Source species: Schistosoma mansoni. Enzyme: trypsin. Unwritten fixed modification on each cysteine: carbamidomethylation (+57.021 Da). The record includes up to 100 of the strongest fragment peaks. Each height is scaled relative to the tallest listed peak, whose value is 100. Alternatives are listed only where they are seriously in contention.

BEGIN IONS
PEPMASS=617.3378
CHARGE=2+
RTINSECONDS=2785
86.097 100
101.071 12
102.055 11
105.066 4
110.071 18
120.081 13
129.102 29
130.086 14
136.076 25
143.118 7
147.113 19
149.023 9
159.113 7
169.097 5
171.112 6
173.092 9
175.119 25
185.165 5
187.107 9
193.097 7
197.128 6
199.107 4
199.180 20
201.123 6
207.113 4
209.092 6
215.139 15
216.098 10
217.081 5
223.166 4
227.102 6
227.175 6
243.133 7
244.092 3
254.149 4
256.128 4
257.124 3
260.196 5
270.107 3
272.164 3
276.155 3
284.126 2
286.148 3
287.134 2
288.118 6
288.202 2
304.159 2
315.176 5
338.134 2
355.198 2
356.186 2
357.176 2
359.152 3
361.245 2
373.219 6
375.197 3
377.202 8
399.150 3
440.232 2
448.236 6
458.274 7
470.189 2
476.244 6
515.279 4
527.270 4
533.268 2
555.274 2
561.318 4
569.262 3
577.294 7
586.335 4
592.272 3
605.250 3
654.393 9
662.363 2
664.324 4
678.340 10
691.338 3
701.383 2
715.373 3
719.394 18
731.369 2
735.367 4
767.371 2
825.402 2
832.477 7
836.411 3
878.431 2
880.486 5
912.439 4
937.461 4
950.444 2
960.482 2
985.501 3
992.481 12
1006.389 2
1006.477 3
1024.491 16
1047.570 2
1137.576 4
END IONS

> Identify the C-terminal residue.
The residue is lysine (K).

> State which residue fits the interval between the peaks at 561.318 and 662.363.
The match is threonine (T): gap 101.045, residue mass 101.048.

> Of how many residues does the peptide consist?
It contains 12 residues.

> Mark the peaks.
imm L/I 86.097 | imm Q 101.071 | imm E 102.055 | y1-H2O 129.102 | y1-NH3 130.086 | y1 147.113 | a2 159.113 | b2-H2O 169.097 | b2 187.107 | b3-H2O 256.128 | y2 276.155 | y3 377.202 | y4 448.236 | b5 515.279 | b6-NH3 555.274 | y5 561.318 | y6 662.363 | y7-H2O 701.383 | y7 719.394 | y8 832.477 | y10 1047.570

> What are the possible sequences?
VSSQIGTLATEK
Confidence: 99%
Probable co-eluting peptide: IIEATDAISTTAHSHQR/3 at m/z 617.65, with y1 175.119 | b2 227.175 | y3 440.232 | y4 527.270 | y5 664.324 | y6 735.367 | y7 836.411 | y8 937.461 | y9 1024.491 | y10 1137.576